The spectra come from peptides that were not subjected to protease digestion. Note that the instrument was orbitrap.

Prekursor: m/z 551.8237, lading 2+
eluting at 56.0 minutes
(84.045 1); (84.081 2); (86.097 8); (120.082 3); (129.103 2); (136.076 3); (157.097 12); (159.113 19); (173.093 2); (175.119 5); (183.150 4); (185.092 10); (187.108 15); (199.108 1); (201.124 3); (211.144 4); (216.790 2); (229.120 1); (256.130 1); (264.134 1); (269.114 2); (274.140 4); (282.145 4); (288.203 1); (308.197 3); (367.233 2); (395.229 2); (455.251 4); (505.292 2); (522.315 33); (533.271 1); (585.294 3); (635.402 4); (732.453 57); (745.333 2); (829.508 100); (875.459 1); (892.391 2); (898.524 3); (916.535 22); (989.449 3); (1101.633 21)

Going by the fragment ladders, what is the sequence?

The precursor sits at m/z 551.8237 with charge 2+, so the neutral mass is 1101.633 Da.

y series | from C-terminus | start H2O + H+ (19.018):
y1 175.119: +156.101 = R
y2 288.203: +113.084 = L/I
y4 522.315: +234.112 = a gap consistent with A + Y, or F + S, or H + P
y5 635.402: +113.087 = L/I
y6 732.453: +97.051 = P
y7 829.508: +97.055 = P
y8 916.535: +87.027 = S
From the end of the y ladder to the whole peptide (MH+): 186.11 = a gap consistent with S + V

Reading from the N-terminal end, the b series starts at a proton (1.007):
b2 187.108: +186.101 = a gap consistent with S + V
b3 274.140: +87.032 = S

Result: (186.101 Da)SPPL(234.112 Da)LR, incomplete where a mass is shown. I and L are not distinguished.

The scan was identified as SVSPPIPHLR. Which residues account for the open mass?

- SV: calculated 186.100, observed 186.101
- PH: calculated 234.112, observed 234.112
Its calculated mass is 1101.629 Da, and the precursor gives 1101.633.

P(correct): 99%
Matched peaks: 86.097 immonium L/I | 157.097 int(SP-28) | 159.113 a2 | 175.119 y1 | 183.150 int(PI-28) | 185.092 int(SP) | 187.108 b2 | 211.144 int(PI) | 256.130 b3-18 | 264.134 int(SPP-18) | 274.140 b3 | 282.145 int(SPP) | 288.203 y2 | 308.197 int(PPI) | 395.229 int(SPPI) | 505.292 y4-17 | 522.315 y4 | 635.402 y5 | 732.453 y6 | 829.508 y7 | 898.524 y8-18 | 916.535 y8